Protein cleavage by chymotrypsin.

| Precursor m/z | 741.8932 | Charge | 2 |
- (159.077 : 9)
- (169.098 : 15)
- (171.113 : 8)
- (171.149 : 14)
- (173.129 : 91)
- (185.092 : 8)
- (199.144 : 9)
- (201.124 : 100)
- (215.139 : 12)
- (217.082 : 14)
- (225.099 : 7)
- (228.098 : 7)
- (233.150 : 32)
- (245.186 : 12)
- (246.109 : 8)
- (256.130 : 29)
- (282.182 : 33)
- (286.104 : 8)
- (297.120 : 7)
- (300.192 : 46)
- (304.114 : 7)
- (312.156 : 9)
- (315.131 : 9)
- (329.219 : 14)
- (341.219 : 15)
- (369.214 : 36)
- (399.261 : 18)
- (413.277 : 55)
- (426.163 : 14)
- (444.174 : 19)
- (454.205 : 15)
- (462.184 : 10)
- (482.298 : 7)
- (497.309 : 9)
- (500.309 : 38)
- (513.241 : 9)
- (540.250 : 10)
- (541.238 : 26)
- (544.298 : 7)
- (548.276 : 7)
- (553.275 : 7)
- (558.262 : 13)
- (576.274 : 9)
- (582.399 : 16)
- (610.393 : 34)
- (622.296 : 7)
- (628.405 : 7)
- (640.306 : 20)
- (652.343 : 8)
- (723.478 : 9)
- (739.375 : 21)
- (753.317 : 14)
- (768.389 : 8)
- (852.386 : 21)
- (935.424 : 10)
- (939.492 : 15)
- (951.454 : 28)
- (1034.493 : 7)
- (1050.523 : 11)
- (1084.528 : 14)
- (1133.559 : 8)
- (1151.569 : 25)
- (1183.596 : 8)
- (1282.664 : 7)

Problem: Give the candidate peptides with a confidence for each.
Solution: {"TVVVSTQHSPDVTL": "99%"}

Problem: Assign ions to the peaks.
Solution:
173.129: a2
201.124: b2
215.139: y2-H2O
233.150: y2
282.182: b3-H2O
300.192: b3
312.156: int(PDV)
399.261: b4
454.205: int(STQH)
544.298: y5
768.389: y7
939.492: b9
1084.528: y10
1133.559: b11-H2O
1151.569: b11
1183.596: y11
1282.664: y12

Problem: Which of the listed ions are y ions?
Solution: y2, y5, y7, y10, y11 and y12.

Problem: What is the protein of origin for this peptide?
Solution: Probable S-adenosylmethionine synthase 1 (sams-1, O17680), residues 189 to 202.